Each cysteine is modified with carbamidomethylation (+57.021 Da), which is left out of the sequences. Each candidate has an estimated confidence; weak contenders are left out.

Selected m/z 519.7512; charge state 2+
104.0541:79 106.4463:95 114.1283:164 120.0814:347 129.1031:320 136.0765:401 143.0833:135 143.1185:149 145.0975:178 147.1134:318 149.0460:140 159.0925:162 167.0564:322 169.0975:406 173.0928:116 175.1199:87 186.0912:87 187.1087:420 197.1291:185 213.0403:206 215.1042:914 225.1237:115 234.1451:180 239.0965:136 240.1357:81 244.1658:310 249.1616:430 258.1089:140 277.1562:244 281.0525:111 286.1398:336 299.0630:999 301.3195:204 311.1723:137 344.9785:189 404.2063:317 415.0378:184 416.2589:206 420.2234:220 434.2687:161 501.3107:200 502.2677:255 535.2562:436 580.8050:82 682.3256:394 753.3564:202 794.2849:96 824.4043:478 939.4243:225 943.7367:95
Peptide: VDAAFN[Deamidated]WSK
Confidence: near certain
Molecular formula: C48H67N11O15
Error: +5.8 ppm
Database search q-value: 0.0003
Protein's organism: Homo sapiens
Neutral mass: 1037.488 Da
Order taken from the database: none
Fragment matches:
147.1134  y1
234.1451  y2
420.2234  y3
535.2562  y4
682.3256  y5
753.3564  y6
824.4043  y7
939.4243  y8
215.1042  b2
286.1398  b3
129.1031  y1-H2O
187.1087  a2
258.1089  DAA internal
120.0814  imm(F)
159.0925  imm(W)

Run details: Sample source (organism): Homo sapiens. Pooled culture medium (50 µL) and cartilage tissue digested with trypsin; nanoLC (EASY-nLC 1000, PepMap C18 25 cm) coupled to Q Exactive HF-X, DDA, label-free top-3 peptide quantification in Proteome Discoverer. Sample conditions: material: explant culture medium; clinical group: normal (Collins grade 0-1); treatment: mechanical injury + TNF-alpha/IL-6/sIL-6R; dose: 60% strain impact; 25 ng/mL TNF-alpha + 50 ng/mL IL-6 + 250 ng/mL sIL-6R; time: pooled medium days 3-21; medium: low-glucose phenol red-free DMEM. Enzymatic digestion was performed using trypsin. Spectra were acquired by HCD fragmentation; the instrument was Q Exactive HF-X.